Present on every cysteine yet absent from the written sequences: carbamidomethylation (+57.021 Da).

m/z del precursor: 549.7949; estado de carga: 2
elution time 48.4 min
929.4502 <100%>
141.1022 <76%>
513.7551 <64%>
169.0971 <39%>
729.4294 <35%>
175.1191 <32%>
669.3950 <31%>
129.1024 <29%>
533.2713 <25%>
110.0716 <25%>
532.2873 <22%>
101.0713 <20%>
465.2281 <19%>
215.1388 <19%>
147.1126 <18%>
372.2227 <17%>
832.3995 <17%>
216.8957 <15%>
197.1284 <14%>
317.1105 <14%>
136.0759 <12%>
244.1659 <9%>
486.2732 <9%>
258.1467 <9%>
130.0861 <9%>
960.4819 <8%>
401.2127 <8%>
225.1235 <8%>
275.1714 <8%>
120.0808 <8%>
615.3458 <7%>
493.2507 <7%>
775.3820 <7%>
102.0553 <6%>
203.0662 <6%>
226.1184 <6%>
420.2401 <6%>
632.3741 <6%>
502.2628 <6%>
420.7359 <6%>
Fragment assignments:
m/z 147.1126: y1 +K
m/z 275.1714: y2 +Q
m/z 372.2227: y3 +P
m/z 669.3950: y6 +PVT
m/z 203.0662: b2 +SD
m/z 317.1105: b3 +N
m/z 129.1024: y1-H2O
m/z 130.0861: y1-NH3
m/z 258.1467: y2-NH3
m/z 101.0713: immonium Q
Interpretation: SDNIPVTPQK
Reliability: good, 90%
Modifications: none | Chemical formula: C47H79N13O17 | Theoretical neutral mass: 1097.5717 Da | Precursor error: +3.2 ppm | Matched intensity: 21% | Backbone bonds with an ion: 6 of 9 | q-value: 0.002 | Neutral mass: 1097.575 Da | Order taken from the database: S1-D2, P5-T7

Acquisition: This one is from Homo sapiens. Recorded for this sample: material: brain tissue; clinical group: idiopathic Parkinson's disease. The digestion used trypsin. MS instrument: Q Exactive HF | fragmentation: HCD.